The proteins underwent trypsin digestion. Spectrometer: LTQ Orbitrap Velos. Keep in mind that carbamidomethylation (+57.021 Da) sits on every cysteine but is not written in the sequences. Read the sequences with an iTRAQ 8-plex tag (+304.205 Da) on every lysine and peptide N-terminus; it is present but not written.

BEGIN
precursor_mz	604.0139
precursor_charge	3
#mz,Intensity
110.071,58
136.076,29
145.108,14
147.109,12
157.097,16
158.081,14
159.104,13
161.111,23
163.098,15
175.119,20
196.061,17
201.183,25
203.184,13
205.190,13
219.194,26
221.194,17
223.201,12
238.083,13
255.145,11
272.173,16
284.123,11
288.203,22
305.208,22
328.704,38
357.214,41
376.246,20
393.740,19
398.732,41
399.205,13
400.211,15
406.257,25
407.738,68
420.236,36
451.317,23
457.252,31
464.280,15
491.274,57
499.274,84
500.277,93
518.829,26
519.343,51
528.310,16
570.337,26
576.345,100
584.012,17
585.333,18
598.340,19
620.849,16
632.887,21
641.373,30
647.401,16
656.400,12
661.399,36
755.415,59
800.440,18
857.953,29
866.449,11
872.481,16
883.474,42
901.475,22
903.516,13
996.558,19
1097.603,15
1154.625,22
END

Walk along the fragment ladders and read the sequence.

The precursor ion at m/z 604.0139 carries charge 3+, so its neutral mass is 1809.020 Da.

Stepping through the y ions from the C-terminus, beginning from water plus a proton (19.018):
y1 175.119: +156.101 = R
y2 272.173: +97.054 = P
y4 457.252: +185.079 = a gap (could be A + N, or G + Q, in either order)
y5 570.337: +113.085 = L/I
y6 641.373: +71.036 = A
y7 755.415: +114.042 = N
y8 883.474: +128.059 = Q
y9 996.558: +113.084 = L/I
y10 1097.603: +101.045 = T
y11 1154.625: +57.022 = G
Subtracting the last y ion from MH+: 655.40 = a gap, left open

b series, read from the N-terminus, starting from a proton (1.007):
b1 406.257: +405.250 = T with the terminal +304.21
b2 519.343: +113.086 = L/I
b3 656.400: +137.057 = H

That gives TLHGTLQNAL<gap 185.079>PR; these steps do not settle the rest. L stands for leucine or isoleucine, which have the same mass.

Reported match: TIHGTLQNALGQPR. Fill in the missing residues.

Gap 185.079 -> GQ (185.080)
Calculated mass 1809.016 Da; observed 1809.020 Da.

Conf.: almost certain, 99%
Identified fragments: 110.07 [imm(H)]; 175.12 [y1]; 255.15 [y2-NH3]; 272.17 [y2]; 328.70 [b3++]; 357.21 [b4++]; 398.73 [b5-H2O++]; 406.26 [b1]; 407.74 [b5++]; 457.25 [y4]; 464.28 [b6++]; 519.34 [b2]; 528.31 [b7++]; 570.34 [y5]; 585.33 [b8++]; 598.34 [parent-NH3+++]; 620.85 [b9++]; 641.37 [y6]; 656.40 [b3]; 755.42 [y7]; 866.45 [y8-NH3]; 883.47 [y8]; 996.56 [y9]; 1097.60 [y10]; 1154.63 [y11]